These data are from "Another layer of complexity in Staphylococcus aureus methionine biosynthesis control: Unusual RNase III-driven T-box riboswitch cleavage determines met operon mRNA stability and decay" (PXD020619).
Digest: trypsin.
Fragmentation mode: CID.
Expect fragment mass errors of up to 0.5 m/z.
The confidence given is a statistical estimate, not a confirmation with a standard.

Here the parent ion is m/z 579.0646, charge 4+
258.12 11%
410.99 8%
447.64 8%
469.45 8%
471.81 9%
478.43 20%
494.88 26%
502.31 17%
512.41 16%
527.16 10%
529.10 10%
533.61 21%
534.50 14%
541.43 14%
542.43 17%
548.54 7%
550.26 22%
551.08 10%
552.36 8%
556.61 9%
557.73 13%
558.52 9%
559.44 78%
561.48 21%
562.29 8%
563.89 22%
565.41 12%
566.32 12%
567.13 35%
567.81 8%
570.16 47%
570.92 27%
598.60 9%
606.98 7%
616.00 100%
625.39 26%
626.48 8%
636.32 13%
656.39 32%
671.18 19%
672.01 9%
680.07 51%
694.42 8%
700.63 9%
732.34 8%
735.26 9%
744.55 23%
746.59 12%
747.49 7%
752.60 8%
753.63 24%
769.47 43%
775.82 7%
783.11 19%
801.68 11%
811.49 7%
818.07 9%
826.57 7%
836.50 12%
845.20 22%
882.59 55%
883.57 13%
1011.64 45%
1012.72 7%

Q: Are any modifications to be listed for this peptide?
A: None to report.

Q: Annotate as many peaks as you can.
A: {"y8++": 494.88, "y9++ +E": 559.44, "y10++ +I": 616.00, "y10+++": 410.99, "y11++ +Q": 680.07, "y12++ +E": 744.55, "y13++ +N": 801.68, "y14++ +S": 845.20, "y14+++": 563.89, "b4": 512.41, "b5 +I": 625.39, "b7 +SN": 826.57, "b8++ +E": 478.43, "b9++ +Q": 542.43, "y10-H2O++": 606.98, "b6-H2O": 694.42, "b5 iso1": 626.48}

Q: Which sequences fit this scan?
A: IREIISNEQIETQDELVKR
Est. probability: 0.99
Other candidates: none close

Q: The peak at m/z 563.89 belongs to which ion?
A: The ion y14+++ accounts for m/z 563.89: the last 14 residues (SNEQIETQDELVKR), charge 3+.

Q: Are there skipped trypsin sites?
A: Uncut after R2 and K18; total 2.